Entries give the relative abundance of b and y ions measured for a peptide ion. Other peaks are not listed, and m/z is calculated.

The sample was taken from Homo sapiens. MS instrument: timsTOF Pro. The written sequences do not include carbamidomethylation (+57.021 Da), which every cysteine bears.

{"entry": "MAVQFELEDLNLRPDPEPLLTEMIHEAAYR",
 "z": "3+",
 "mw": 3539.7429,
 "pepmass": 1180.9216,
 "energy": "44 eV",
 "m_z": [302.153, 430.212, 480.257, 577.280, 609.299, 746.358, 819.407, 885.448, 886.438, 948.450, 991.488, 1063.476, 1183.102, 1220.573, 1297.158, 1403.688, 1482.742],
 "abundance": [49, 100, 57, 53, 59, 27, 61, 36, 92, 38, 53, 91, 35, 29, 45, 49, 54],
 "label": ["b3", "b4", "y4", "b5", "y5", "y6", "b7", "y15²⁺", "b15²⁺", "b8", "y17²⁺", "b9", "y20²⁺", "y10", "y22²⁺", "b12", "y25²⁺"]}

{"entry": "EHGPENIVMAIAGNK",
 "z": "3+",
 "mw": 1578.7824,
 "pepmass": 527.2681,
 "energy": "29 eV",
 "m_z": [318.177, 389.214, 502.298, 664.269, 704.376, 777.353, 803.444, 876.421],
 "abundance": [49, 100, 62, 67, 50, 58, 66, 19],
 "label": ["y3", "y4", "y5", "b6", "y7", "b7", "y8", "b8"]}

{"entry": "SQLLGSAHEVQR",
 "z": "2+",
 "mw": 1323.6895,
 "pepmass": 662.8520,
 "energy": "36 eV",
 "m_z": [216.098, 329.182, 402.246, 531.289, 668.347, 739.385, 826.417, 883.438, 923.458, 996.522, 1109.606],
 "abundance": [40, 41, 29, 49, 64, 31, 35, 100, 33, 22, 42],
 "label": ["b2", "b3", "y3", "y4", "y5", "y6", "y7", "y8", "b9", "y9", "y10"]}